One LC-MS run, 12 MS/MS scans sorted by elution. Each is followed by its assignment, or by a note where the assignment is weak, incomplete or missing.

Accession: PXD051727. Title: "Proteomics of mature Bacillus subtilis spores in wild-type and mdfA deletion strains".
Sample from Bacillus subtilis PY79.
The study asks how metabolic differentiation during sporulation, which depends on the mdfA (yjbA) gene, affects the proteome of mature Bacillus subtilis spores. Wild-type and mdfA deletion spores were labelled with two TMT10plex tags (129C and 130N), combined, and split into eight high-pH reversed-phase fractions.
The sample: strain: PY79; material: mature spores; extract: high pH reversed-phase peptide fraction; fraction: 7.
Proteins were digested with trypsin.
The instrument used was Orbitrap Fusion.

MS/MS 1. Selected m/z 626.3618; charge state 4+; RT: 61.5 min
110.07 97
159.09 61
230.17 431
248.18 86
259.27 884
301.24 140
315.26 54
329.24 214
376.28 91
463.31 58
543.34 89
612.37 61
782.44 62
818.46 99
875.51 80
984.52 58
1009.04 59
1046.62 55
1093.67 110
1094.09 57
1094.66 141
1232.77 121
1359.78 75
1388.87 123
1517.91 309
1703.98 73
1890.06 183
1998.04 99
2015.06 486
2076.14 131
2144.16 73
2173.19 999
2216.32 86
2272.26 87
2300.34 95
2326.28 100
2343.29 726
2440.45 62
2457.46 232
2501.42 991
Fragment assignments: y1 +K[TMT6plex] 376.28, y2 +S 463.31, y6 875.51, y8 +K[TMT6plex]R 1388.87, y9 +E 1517.91, y11 +AD 1703.98, y12 +W 1890.06, y13 +W 2076.14, y14 +P 2173.19, b1 +[TMT6plex]-V 329.24, b3 +PW 612.37, b6 +WAD 984.52, a1 301.24, prec 2501.42, Imm-W 159.09, cleaved tag 230.17
Best hit: [TMT6plex]-VPWWADEK[TMT6plex]RPESVSK[TMT6plex] as its M+1 isotope
ID confidence: confident
Elemental formula: C107[13C]12H184N25[15N]3O30 | Measured neutral mass: 2501.418 Da (M+1 peak)

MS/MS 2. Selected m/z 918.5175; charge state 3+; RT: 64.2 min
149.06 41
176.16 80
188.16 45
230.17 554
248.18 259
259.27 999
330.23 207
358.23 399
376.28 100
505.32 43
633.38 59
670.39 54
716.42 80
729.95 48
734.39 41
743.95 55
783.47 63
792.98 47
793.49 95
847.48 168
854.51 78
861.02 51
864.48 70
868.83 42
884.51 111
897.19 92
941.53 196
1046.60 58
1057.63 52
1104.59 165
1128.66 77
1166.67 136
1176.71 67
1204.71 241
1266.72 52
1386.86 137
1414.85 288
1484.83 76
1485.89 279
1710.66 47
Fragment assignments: y1 +K[TMT6plex] 376.28, y2 +E 505.32, y3 +Q 633.38, b1 +[TMT6plex]-Q 358.23, b7 1204.71, b9 +PL 1414.85, b10 +A 1485.89, b11^2 +V 792.98, y4-CH4SO 716.42, y6-CH4SO 884.51, y7-CH4SO 941.53, y8-CH4SO 1104.59, y12-CH4SO 1484.83, a1 330.23, a7 1176.71, a9 1386.86, int(PGSTFK[TMT6plex]) 847.48, cleaved tag 230.17, b11^2+i 793.49
Best hit: [TMT6plex]-QPGSTFK[TMT6plex]PLAVYGPAM[Oxidation]QEK[TMT6plex] as its M+1 isotope
ID confidence: fairly confident
Elemental formula: C117[13C]12H205N26[15N]3O34S | Measured neutral mass: 2752.531 Da (M+1 peak)

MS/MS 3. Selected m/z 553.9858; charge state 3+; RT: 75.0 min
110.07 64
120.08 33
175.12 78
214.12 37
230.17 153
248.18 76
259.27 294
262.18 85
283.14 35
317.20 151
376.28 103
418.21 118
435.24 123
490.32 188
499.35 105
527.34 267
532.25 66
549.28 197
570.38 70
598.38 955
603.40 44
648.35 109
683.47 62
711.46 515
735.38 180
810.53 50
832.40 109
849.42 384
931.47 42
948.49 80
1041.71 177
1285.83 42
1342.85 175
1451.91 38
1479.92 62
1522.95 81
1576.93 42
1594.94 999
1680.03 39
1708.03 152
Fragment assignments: y1 +R 175.12, y3 +PY 435.24, y4 +N 549.28, y5 +V 648.35, y6 +S 735.38, y7 +N 849.42, y8 +V 948.49, b1 +[TMT6plex]-S 317.20, b3 +PI 527.34, b4 +A 598.38, b5 +L 711.46, b6 +V 810.53, y3-NH3 418.21, y4-NH3 532.25, y7-NH3 832.40, y8-NH3 931.47, a3 499.35, a4 570.38, a5 683.47, int(VN) 214.12, cleaved tag 230.17
Best hit: [TMT6plex]-SPIALVNSVNPYR as its M+1 isotope
ID confidence: confident
Elemental formula: C72[13C]4H124N19[15N]O21 | Measured neutral mass: 1658.936 Da (M+1 peak)

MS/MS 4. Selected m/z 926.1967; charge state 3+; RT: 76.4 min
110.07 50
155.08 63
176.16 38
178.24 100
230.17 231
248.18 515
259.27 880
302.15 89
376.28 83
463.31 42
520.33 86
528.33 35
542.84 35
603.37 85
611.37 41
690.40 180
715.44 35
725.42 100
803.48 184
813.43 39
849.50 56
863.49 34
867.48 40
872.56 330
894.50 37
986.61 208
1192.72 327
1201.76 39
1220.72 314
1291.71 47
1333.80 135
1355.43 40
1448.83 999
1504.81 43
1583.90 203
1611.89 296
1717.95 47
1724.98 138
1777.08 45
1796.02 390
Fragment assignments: y1 +K[TMT6plex] 376.28, y2 +S 463.31, y3 +G 520.33, y6 +LSM[Oxidation] 867.48, b4 872.56, b5 +N 986.61, b7 +PH 1220.72, b8 +L 1333.80, b9 +D 1448.83, b10 +Y 1611.89, b11 +I 1724.98, b12 +A 1796.02, y4-CH4SO 603.37, y5-CH4SO 690.40, y6-CH4SO 803.48, a7 1192.72, a10 1583.90, Imm-H 110.07, cleaved tag 230.17
Best hit: [TMT6plex]-LGK[TMT6plex]DNPHLDYIAILSM[Oxidation]GSK[TMT6plex] as its M+1 isotope
ID confidence: confident
Elemental formula: C116[13C]12H210N27[15N]3O35S | Measured neutral mass: 2775.568 Da (M+1 peak)

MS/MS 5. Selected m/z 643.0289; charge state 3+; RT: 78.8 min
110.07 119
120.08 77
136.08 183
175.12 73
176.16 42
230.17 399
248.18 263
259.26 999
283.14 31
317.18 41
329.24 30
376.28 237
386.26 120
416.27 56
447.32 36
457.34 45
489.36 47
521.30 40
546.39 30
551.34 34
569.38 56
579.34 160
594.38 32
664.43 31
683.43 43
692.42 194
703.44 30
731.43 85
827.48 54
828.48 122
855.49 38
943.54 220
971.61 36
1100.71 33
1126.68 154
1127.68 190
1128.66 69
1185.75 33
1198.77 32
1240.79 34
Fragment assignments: y1 +R 175.12, y5 569.38, y6 +N 683.43, y8 +PY 943.54, b1 +[TMT6plex]-V 329.24, b2 +S 416.27, b3 +Y 579.34, b4 +L 692.42, b5 +Y 855.49, a3 551.34, a4 664.43, int(NPA) 283.14, Imm-Y 136.08, cleaved tag 230.17
Best hit: [TMT6plex]-VSYLYQPYNPAILR as its M+1 isotope
ID confidence: confident
Elemental formula: C89[13C]4H141N20[15N]O23 | Measured neutral mass: 1926.065 Da (M+1 peak)

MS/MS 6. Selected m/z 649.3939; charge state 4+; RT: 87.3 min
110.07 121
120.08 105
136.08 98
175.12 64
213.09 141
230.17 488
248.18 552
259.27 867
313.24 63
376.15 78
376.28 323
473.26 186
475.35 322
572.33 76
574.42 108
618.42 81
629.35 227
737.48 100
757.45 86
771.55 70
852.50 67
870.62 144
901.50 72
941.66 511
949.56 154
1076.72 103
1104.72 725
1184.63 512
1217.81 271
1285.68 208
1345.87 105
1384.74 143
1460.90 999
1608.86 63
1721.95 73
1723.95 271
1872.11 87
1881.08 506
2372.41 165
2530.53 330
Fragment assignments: y1 +K[TMT6plex] 376.28, y2 +V 475.35, y3 +V 574.42, y4 +Y 737.48, y5 +D 852.50, y6 +P 949.56, y13 1723.95, b3 +[TMT6plex]-K[TMT6plex]IA 771.55, b4 +V 870.62, b5 +A 941.66, b6 +Y 1104.72, b7 +I 1217.81, b8 +Q 1345.87, b9 +D 1460.90, int(PD) 213.09, int(PDY) 376.15, Imm-Y 136.08, cleaved tag 230.17
Best hit: [TMT6plex]-K[TMT6plex]IAVAYIQDIAPDYVVK[TMT6plex] as its M+1 isotope
ID confidence: confident
Elemental formula: C114[13C]12H204N23[15N]3O31 | Measured neutral mass: 2593.546 Da (M+1 peak)

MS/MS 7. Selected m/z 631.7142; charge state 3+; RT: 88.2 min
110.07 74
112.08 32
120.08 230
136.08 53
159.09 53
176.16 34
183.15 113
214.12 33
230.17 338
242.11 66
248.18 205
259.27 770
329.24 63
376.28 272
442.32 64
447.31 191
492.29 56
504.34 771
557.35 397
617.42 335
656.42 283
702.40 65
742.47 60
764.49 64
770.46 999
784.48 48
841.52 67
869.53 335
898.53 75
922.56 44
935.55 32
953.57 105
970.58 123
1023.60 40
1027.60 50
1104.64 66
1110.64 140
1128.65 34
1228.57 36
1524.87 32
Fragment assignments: y1 +K[TMT6plex] 376.28, y2 +A 447.31, y3 +G 504.34, y4 +L 617.42, y5 +F 764.49, y7 +GT 922.56, y8 +T 1023.60, b1 +[TMT6plex]-V 329.24, b2 +I 442.32, b3 +D 557.35, b4 +V 656.42, b5 +N 770.46, b6 +V 869.53, b7 +T 970.58, b8 +G 1027.60, b9 +T 1128.65, b9-H2O 1110.64, a5 742.47, int(VN) 214.12, Imm-F 120.08, cleaved tag 230.17
Best hit: [TMT6plex]-VIDVNVTGTFLGAK[TMT6plex] as its M+1 isotope
ID confidence: confident
Elemental formula: C81[13C]8H148N18[15N]2O24 | Measured neutral mass: 1892.121 Da (M+1 peak)

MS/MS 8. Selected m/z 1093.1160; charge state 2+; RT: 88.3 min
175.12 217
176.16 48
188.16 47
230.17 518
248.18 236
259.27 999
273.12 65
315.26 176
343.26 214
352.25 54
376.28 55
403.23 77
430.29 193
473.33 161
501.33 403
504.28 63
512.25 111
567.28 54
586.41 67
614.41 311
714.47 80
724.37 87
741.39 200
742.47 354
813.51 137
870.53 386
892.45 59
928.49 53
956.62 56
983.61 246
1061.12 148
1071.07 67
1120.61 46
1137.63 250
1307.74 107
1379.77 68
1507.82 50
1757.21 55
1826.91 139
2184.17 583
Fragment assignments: y1 +R 175.12, y3 +ID 403.23, y4 +T 504.28, b1 +[TMT6plex]-L 343.26, b2 +S 430.29, b3 +A 501.33, b4 +L 614.41, b5 +Q 742.47, b6 +A 813.51, b7 +G 870.53, b8 +L 983.61, y2-NH3 273.12, y7-CH4SO 741.39, y11-CH4SO 1137.63, y13-CH4SO 1307.74, a1 315.26, a3 473.33, a4 586.41, a5 714.47, cleaved tag 230.17
Best hit: [TMT6plex]-LSALQAGLPLSVPGM[Oxidation]TIDR as its M+1 isotope
ID confidence: tentative
Runners-up: [TMT6plex]-LSALQAGLPLSVP[Oxidation]GMTIDR as its M+1 isotope - tentative
The site of the modification is ambiguous.
Measured neutral mass: 2184.217 Da (M+1 peak)

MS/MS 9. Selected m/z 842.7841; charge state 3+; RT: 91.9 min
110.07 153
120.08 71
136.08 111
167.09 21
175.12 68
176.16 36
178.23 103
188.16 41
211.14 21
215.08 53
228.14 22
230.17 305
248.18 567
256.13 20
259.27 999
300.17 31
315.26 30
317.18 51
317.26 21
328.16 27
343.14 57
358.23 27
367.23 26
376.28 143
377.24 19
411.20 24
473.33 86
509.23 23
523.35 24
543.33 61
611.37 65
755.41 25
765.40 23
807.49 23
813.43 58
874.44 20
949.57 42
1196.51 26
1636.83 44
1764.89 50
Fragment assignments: y1 +R 175.12, b1 +[TMT6plex]-Q 358.23, b4 +PVG 611.37, b6 +PV 807.49, b8 +AA 949.57, y5-CH4SO 543.33, y7-CH4SO 755.41, Imm-F 120.08, cleaved tag 230.17
Best hit: [TMT6plex]-QPVGPVAAITPWNFPN[Deamidated]AM[Oxidation]ITR
ID confidence: doubtful
Runners-up: [TMT6plex]-QPVGPVAAITPWN[Deamidated]FPNAM[Oxidation]ITR - doubtful; [TMT6plex]-QPVGPVAAITPWNFPNAM[Oxidation]ITR as its M+1 isotope - doubtful
The extra dalton could be deamidation or an isotope peak.
Measured neutral mass: 2525.330 Da

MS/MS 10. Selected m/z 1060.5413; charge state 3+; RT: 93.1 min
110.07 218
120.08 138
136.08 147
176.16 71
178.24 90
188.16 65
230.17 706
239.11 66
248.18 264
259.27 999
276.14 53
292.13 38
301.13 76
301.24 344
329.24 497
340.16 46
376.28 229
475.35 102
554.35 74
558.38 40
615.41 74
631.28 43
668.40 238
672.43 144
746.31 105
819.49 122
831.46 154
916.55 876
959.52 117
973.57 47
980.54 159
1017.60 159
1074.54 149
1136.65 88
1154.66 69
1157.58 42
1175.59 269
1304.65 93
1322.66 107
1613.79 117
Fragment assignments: y1 +K[TMT6plex] 376.28, y2 +V 475.35, y7 980.54, b1 +[TMT6plex]-V 329.24, b4 +PGA 554.35, b5 +N 668.40, b6 +Y 831.46, b7 +Q 959.52, b8 +D 1074.54, b9 +T 1175.59, b10 +F 1322.66, b12 +QY 1613.79, y3-CH4SO 558.38, y4-CH4SO 615.41, y5-CH4SO 672.43, y6-CH4SO 819.49, y7-CH4SO 916.55, y8-CH4SO 1017.60, y9-CH4SO 1154.66, b9-H2O 1157.58, b10-H2O 1304.65, a1 301.24, int(HT) 239.11, int(FQ) 276.14, int(YQ) 292.13, int(YH) 301.13, int(PGAN) 340.16, int(PGANYQ) 631.28, Imm-H 110.07, Imm-F 120.08, Imm-Y 136.08, cleaved tag 230.17
Best hit: [TMT6plex]-VPGANYQDTFQYLAYHTPFGGM[Oxidation]VK[TMT6plex] as its M+1 isotope
ID confidence: fairly confident
Elemental formula: C142[13C]8H218N32[15N]2O40S | Measured neutral mass: 3178.602 Da (M+1 peak)

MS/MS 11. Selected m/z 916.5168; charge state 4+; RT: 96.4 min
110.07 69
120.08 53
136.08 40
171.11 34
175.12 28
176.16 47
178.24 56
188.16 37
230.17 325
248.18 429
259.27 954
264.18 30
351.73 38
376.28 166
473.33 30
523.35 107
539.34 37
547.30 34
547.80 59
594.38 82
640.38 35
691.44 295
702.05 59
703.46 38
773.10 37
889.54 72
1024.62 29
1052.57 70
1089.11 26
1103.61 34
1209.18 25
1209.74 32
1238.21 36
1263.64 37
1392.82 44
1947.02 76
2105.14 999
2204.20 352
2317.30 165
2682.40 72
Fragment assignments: y1 +K[TMT6plex] 376.28, y2 +F 523.35, y3 +A 594.38, y4 +P 691.44, y6 +PT 889.54, b2^2 +[TMT6plex]-K[TMT6plex]D 351.73, b5^2 +FED 547.30, b11^2 1052.57, b11^3 702.05, Imm-F 120.08, Imm-Y 136.08, cleaved tag 230.17, b5^2+i 547.80
Best hit: [TMT6plex]-K[TMT6plex]DFEDVFEK[TMT6plex]YDVIVGPTTPTPAFK[TMT6plex] as its M+3 isotope
ID confidence: fairly confident
Elemental formula: C161[13C]16H271N31[15N]4O47 | Measured neutral mass: 3662.038 Da (M+3 peak)

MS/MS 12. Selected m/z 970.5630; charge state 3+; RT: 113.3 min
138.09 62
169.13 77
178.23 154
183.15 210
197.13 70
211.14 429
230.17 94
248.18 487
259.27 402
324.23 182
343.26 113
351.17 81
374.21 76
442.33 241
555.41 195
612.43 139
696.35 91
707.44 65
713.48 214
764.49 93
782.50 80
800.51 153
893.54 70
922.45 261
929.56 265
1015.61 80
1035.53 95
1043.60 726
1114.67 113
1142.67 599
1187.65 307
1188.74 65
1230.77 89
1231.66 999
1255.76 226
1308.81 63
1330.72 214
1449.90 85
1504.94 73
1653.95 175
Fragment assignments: y5 696.35, y7 +PE 922.45, y8 +L 1035.53, y10 +PV 1231.66, y11 +V 1330.72, y14 +PLI 1653.95, b1 +[TMT6plex]-L 343.26, b2 +V 442.33, b3 +I 555.41, b4 +G 612.43, b5 +T 713.48, b6 +S 800.51, b7 +E 929.56, b8 +N 1043.60, b9 +V 1142.67, b10 +I 1255.76, b6-H2O 782.50, a8 1015.61, a9 1114.67, int(VP-CO) 169.13, int(IP-CO) 183.15, int(VP) 197.13, int(IP) 211.14, int(IPL) 324.23, cleaved tag 230.17
Best hit: [TMT6plex]-LVIGTSENVIPLIVPVLPEATYWR as its M+1 isotope
ID confidence: confident
Elemental formula: C135[13C]4H223N30[15N]O36 | Measured neutral mass: 2908.667 Da (M+1 peak)